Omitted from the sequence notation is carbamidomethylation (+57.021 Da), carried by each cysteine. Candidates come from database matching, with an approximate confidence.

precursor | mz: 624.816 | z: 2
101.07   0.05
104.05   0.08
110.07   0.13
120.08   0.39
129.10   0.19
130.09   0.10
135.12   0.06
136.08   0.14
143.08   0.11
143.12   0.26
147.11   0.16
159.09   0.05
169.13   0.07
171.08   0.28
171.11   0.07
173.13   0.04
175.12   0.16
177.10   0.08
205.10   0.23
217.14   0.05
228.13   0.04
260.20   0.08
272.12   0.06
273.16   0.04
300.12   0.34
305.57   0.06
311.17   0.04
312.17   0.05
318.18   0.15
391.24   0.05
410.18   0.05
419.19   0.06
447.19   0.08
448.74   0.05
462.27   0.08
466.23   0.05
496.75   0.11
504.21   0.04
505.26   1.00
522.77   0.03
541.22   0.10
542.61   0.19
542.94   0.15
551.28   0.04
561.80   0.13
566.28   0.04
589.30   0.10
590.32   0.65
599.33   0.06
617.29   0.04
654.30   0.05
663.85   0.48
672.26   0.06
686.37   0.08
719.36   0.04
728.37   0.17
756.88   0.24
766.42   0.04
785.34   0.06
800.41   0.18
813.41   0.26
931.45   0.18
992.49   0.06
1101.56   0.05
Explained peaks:
147.11  y(1)
260.20  y(2)
391.24  y(3)
462.27  y(4)
599.33  y(5)
686.37  y(6)
800.41  y(7)
931.45  y(8)
466.23  y(8) 2+
522.77  y(9) 2+
1101.56  y(10)
551.28  y(10) 2+
205.10  b(2)
318.18  b(3)
129.10  y(1)-H2O
130.09  y(1)-NH3
177.10  a(2)
410.18  NSHA internal
104.05  Imm-M
110.07  Imm-H
120.08  Imm-F
Possible peptides:
1. FGLMNSHAMLK, probability 99%
PTMs: none
Formula: C55H89N15O14S2
Protein's organism: Mus musculus
Measured neutral mass: 1247.617 Da
Termini: one end was not made by the enzyme
Stretches of unproven order: none

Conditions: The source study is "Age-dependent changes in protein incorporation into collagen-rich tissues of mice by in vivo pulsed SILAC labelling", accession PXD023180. The sample was taken from Mus musculus. Sample details: treatment: pulsed SILAC heavy lysine diet. Cleavage enzyme: trypsin. Fragmentation technique: HCD.